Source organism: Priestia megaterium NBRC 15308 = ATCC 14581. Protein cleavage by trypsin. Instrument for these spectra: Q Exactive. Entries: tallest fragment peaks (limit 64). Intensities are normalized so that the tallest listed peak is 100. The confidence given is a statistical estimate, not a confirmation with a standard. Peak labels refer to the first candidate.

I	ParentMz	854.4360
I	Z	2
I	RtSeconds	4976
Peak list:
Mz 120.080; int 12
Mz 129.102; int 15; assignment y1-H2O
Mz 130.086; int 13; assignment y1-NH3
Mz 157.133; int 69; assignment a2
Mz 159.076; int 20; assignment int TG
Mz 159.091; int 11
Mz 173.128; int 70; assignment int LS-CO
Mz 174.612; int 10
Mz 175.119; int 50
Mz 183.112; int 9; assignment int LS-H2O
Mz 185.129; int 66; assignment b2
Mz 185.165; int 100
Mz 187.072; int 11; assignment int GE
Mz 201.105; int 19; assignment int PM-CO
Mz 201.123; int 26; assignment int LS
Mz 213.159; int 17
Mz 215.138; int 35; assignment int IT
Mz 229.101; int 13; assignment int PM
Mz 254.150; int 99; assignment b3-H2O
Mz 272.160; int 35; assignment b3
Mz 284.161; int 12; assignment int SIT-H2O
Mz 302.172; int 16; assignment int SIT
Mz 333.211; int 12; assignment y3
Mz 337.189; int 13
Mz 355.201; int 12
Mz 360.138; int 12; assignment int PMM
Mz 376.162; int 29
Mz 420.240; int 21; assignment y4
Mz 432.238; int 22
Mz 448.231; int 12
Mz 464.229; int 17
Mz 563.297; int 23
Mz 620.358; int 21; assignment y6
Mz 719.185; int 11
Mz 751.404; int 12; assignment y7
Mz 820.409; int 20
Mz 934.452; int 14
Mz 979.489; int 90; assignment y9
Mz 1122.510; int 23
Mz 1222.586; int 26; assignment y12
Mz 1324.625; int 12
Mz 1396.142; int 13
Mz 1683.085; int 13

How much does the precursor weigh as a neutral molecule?
Mass (neutral) 1706.857 Da, computed as (m/z − 1.00728) × 2.

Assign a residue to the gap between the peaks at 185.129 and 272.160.
That is a gap of 87.031, so it matches serine (S) (residue mass 87.032).

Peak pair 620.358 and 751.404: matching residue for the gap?
A difference of 131.046 is observed; it matches methionine (M), residue mass 131.040.

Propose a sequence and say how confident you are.
ALSITGGEPMMSLSSVK 0.99

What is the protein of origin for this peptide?
Radical SAM/CxCxxxxC motif protein YfkAB (yfkAB, A0A0B6AJ14), residues 77 to 93.

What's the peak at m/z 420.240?
Identity of m/z 420.240: y4 - the last 4 residues (SSVK), charge 1+.

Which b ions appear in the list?
b2 and b3.